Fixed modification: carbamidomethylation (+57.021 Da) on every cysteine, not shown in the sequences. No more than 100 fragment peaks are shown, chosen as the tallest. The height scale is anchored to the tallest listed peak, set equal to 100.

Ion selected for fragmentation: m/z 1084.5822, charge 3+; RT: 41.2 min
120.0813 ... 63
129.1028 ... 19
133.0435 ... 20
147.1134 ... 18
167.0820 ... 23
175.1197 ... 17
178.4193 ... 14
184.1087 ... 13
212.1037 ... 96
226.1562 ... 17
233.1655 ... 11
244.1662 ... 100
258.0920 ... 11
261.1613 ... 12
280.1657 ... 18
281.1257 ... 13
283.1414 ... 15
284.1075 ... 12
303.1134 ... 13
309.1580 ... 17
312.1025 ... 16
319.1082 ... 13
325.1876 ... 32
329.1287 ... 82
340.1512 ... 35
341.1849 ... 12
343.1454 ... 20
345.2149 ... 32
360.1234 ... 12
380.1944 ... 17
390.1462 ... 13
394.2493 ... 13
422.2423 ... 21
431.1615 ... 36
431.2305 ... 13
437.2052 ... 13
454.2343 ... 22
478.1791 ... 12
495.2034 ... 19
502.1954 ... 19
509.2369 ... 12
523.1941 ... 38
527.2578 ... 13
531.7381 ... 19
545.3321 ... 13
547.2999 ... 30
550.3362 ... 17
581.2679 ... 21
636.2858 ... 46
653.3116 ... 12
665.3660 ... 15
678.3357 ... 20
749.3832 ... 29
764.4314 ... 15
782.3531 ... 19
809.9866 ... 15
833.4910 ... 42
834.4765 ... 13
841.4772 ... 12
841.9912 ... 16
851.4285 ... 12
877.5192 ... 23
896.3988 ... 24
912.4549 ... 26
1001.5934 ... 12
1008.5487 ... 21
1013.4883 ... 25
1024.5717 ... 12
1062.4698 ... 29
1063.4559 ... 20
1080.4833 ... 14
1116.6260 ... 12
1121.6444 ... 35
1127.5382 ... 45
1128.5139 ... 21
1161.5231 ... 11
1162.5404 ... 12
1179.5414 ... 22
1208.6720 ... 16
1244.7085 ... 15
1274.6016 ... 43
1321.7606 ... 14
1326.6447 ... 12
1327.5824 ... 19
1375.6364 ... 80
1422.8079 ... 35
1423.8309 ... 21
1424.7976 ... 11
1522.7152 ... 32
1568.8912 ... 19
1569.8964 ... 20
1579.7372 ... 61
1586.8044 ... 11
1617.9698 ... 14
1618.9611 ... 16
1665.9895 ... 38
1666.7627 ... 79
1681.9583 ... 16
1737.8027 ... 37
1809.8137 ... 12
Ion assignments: [(147.1134, "y1+"), (244.1662, "y2+"), (345.2149, "y3+"), (545.3321, "y5+"), (1116.6260, "y10+"), (1665.9895, "y15+"), (833.4910, "y15++"), (258.0920, "b2+"), (329.1287, "b3+"), (653.3116, "b6+"), (782.3531, "b7+"), (896.3988, "b9+"), (1080.4833, "b11+"), (1179.5414, "b12+"), (129.1028, "y1-H2O+"), (226.1562, "y2-H2O+"), (1121.6444, "y20-NH3++"), (523.1941, "b5-NH3+"), (636.2858, "b6-NH3+"), (1062.4698, "b11-H2O+"), (1063.4559, "b11-NH3+"), (1162.5404, "b12-NH3+"), (133.0435, "a1+"), (212.1037, "int(GGP)"), (283.1414, "int(APN)"), (309.1580, "int(PPN)"), (325.1876, "int(PNL)"), (341.1849, "int(GPSV)"), (380.1944, "int(PAPN)"), (422.2423, "int(PPNI)"), (431.2305, "int(PSVF)"), (454.2343, "int(PNLE)"), (550.3362, "int(PPNIK)"), (665.3660, "int(PPNIKD)"), (120.0813, "immonium F")]
Interpretation: CPAPNLEGGPSVFIFPPNIKDVLMISLTPK
ID confidence: near certain
Modified residues: only the fixed ones | Calculated mass: 3250.7134 Da | Mass error: +3.5 ppm | Share of listed intensity explained: 43% | Bond coverage: 13 of 29

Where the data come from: Proteolytic enzyme: trypsin. Mass spectrometer: Orbitrap Fusion Lumos. Fragmentation method: HCD.